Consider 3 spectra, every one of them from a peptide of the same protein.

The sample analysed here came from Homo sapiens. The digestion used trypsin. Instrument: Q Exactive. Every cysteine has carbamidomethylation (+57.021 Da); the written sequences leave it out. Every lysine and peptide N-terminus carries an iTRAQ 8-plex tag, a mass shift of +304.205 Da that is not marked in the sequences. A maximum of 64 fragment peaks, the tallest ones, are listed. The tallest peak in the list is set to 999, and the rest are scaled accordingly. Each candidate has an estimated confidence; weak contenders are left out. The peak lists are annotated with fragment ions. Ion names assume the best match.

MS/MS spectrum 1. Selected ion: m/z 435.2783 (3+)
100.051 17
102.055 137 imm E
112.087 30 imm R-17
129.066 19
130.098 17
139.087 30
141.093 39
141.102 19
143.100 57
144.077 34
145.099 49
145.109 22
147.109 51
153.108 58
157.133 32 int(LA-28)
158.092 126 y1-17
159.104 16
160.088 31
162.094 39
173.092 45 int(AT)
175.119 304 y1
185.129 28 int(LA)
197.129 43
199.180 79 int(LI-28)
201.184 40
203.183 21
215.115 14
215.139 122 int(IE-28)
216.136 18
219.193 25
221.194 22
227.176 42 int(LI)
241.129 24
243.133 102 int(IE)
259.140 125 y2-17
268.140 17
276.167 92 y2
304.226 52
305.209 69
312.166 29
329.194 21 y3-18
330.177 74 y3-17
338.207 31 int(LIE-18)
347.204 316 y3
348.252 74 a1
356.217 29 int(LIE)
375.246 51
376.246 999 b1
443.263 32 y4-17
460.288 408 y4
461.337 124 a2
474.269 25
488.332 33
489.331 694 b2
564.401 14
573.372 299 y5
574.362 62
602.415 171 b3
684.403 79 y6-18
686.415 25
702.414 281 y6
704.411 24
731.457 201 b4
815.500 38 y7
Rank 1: ALIEILATR [99%]

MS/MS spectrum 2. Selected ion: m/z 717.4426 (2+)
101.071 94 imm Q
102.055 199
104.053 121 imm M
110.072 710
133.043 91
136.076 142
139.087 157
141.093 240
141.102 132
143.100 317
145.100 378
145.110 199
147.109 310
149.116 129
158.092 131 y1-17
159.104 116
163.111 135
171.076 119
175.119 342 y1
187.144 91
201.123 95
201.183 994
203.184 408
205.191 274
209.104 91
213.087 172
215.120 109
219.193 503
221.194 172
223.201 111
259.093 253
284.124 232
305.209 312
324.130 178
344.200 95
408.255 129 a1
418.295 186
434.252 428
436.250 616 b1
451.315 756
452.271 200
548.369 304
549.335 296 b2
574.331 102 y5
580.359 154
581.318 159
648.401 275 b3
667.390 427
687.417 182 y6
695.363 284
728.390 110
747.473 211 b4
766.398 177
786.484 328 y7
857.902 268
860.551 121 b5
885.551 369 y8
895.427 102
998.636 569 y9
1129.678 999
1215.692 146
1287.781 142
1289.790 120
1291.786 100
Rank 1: MLVVLLQGTR [99%]

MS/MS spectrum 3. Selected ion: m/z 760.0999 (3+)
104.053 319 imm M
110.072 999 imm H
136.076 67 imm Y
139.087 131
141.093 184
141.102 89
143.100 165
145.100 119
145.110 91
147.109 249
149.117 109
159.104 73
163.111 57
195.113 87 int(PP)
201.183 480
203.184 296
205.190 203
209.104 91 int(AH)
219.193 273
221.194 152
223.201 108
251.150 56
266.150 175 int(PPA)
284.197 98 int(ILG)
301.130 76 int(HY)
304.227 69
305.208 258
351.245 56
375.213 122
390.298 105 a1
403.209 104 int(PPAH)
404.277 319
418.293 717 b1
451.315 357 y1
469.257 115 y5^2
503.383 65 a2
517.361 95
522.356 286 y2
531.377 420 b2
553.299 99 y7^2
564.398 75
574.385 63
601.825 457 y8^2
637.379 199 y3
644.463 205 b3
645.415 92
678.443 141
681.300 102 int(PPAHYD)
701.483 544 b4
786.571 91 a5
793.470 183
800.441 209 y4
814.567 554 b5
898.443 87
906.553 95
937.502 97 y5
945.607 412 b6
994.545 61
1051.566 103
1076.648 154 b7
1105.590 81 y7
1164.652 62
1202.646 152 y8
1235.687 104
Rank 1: LILGLMMPPAHYDAK [99%]

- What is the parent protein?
  Annexin A6 (ANXA6, P08133).

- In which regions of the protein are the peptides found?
  MLVVLLQGTR (157-166), LILGLMMPPAHYDAK (428-442), ALIEILATR (457-465).

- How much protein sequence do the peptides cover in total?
  34 of 673 residues covered (5%).